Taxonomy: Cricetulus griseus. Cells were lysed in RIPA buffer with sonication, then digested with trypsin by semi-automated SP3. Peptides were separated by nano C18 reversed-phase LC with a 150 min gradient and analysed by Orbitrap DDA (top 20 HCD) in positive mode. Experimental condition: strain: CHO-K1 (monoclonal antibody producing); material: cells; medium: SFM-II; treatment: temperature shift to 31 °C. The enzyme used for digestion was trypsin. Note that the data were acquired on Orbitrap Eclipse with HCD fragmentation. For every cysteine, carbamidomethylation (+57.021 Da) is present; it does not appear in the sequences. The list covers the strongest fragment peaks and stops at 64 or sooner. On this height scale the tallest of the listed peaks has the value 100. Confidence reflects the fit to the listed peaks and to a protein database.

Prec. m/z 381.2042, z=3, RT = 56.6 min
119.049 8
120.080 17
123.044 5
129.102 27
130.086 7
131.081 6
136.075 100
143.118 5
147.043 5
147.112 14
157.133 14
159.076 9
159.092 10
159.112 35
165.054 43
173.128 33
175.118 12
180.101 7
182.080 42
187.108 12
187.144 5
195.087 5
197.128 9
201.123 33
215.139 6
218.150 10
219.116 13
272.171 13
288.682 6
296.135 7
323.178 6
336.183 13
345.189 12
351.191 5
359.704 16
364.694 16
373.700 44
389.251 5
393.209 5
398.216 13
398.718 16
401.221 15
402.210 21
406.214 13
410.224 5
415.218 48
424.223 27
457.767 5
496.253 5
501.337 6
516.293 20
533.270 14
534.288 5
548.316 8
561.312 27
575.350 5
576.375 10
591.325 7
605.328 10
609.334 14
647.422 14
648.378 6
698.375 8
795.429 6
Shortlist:
1. TGHSLLHTLY [99%]
Molecular formula: C52H80N14O15 | Calculated monoisotopic mass: 1140.5928 Da | Error: -1.7 ppm | Explained intensity: 35% | Precursor neutral mass: 1140.591 Da | Termini: one end was not made by the enzyme | Stretches of unproven order: T1-G2, S4-L5
Peak annotations:
y(1)+ 182.080
y(4)+ 533.270
b(2)+ 159.076
b(3)+ 296.135
b(5)+ 496.253
b(6)+ 609.334
b(7)++ 373.700
b(8)++ 424.223
b(6)-H2O+ 591.325
b(7)-H2O++ 364.694
b(8)-H2O++ 415.218
a(2)+ 131.081
Imm-Y 136.075